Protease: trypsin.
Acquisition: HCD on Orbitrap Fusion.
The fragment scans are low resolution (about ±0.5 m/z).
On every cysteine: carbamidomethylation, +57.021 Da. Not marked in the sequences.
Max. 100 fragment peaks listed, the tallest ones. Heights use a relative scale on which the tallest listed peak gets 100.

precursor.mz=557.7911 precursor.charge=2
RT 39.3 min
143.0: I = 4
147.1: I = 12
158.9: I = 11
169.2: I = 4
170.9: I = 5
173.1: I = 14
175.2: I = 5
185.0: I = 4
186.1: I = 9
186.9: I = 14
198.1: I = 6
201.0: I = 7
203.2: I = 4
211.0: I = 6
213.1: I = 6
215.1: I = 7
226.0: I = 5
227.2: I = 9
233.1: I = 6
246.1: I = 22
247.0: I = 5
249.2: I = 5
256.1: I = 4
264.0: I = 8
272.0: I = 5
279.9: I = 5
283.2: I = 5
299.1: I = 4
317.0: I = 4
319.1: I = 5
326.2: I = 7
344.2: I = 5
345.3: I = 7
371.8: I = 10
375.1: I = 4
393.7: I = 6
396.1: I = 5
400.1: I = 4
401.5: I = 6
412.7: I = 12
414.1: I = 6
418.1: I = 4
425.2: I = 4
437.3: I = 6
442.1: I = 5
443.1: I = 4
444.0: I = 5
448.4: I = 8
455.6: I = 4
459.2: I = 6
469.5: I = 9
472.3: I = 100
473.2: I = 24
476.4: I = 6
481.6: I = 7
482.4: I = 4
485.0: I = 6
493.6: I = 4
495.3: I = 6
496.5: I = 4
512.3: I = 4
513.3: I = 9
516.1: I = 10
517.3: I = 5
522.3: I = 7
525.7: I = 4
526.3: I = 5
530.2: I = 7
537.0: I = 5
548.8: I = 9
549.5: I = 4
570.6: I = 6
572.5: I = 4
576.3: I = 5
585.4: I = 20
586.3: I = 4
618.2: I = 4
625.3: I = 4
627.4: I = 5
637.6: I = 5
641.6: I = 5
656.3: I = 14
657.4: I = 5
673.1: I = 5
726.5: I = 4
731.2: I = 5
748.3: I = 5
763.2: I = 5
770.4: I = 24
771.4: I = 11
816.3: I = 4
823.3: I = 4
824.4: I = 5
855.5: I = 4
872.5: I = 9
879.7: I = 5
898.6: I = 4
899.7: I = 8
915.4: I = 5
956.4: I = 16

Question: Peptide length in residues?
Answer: Number of residues: 11.

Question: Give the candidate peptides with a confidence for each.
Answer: {"ASGENAIPEVK": "99%"}

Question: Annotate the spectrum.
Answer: y1 = 147.1 | b2 = 158.9 | b3-H2O = 198.1 | y2 = 246.1 | y3 = 375.1 | b5-NH3 = 442.1 | b5 = 459.2 | y4 = 472.3 | y4 isotope = 473.2 | y10-H2O^2 or b6-NH3 = 513.3 | b6 = 530.2 | precursor-H2O^2 = 548.8 | y5 = 585.4 | y5 isotope = 586.3 | b7-H2O = 625.3 | y6 = 656.3 | y6 isotope = 657.4 | y7 = 770.4 | y7 isotope = 771.4 | y9 = 956.4

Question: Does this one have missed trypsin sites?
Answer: No, none.